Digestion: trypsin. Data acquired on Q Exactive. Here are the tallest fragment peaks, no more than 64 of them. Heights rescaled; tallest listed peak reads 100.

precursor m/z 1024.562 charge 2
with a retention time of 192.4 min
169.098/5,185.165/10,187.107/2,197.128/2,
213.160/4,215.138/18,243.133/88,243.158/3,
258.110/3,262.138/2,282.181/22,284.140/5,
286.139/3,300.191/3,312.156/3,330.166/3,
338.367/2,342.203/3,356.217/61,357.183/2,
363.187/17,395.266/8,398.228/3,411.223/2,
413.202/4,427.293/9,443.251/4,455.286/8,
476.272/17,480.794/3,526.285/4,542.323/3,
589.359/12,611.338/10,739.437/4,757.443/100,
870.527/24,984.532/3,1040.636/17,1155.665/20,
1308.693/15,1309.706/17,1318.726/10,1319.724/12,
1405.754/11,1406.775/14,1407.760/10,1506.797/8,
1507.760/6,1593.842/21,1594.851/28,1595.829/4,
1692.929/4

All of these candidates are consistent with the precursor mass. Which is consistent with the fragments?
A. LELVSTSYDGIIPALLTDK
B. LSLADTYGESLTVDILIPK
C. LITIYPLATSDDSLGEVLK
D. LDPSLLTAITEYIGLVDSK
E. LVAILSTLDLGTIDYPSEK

A, i.e. LELVSTSYDGIIPALLTDK.

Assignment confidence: 99%
Assigned peaks:
m/z 757.443: y7
m/z 243.133: b2
m/z 356.217: b3
m/z 1594.851: y15 iso1
m/z 870.527: y8
m/z 282.181: internal-IPA
m/z 1593.842: y15
m/z 1155.665: y11
m/z 215.138: a2
m/z 1040.636: y10
m/z 476.272: y4
m/z 363.187: y3
m/z 1319.724: y12 iso1
m/z 589.359: y5
m/z 1405.754: y13
m/z 185.165: internal-LV-28
m/z 1318.726: y12
m/z 611.338: internal-PALLTD
m/z 427.293: a4
m/z 395.266: internal-IIPA
m/z 455.286: b4
m/z 1506.797: y14
m/z 169.098: internal-PA
m/z 1692.929: y16
m/z 443.251: internal-LLTD
m/z 213.160: internal-LV
m/z 739.437: y7-18
m/z 542.323: b5
m/z 342.203: internal-ELV
m/z 330.166: internal-LTD
m/z 286.139: internal-DGI
m/z 312.156: internal-LTD-18
m/z 300.191: internal-LVS
m/z 262.138: y2
m/z 187.107: internal-VS